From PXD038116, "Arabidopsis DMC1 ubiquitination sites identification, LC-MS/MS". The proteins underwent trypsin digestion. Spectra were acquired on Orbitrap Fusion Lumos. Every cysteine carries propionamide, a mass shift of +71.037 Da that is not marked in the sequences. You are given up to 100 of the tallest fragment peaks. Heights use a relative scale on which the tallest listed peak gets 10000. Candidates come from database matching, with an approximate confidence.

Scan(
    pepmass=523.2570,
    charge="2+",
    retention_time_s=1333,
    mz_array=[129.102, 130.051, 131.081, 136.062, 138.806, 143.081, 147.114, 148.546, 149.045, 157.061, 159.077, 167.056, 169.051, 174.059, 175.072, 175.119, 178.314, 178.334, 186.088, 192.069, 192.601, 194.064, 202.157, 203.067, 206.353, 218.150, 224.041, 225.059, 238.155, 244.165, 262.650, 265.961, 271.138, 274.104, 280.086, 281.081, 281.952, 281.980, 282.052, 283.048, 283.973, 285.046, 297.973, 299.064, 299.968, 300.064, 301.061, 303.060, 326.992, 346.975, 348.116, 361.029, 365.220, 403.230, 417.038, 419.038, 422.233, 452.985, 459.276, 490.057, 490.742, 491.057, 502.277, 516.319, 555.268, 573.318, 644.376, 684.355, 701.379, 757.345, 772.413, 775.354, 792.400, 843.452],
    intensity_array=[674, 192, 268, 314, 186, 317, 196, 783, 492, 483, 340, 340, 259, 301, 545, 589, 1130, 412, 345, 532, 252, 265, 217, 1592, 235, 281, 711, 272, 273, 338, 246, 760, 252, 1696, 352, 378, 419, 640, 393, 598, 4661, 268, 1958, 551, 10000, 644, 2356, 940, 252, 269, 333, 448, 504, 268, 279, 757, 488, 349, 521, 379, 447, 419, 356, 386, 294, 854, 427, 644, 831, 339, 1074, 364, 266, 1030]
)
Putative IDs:
- SDAAQAHFAK - 99%
Theoretical neutral mass: 1044.4989 Da
Error: +0.6 ppm
Explained intensity: 20%
Cleavages seen: 8 of 9
Neutral mass: 1044.499 Da
Order not shown by the fragments: S1-D2
Assignments:
274.104	b3
203.067	b2
772.413	y7
843.452	y8
573.318	y5
701.379	y6
129.102	y1-H2O
684.355	y6-NH3
175.072	a2
365.220	y3
422.233	y8 2+
502.277	y4
218.150	y2
147.114	y1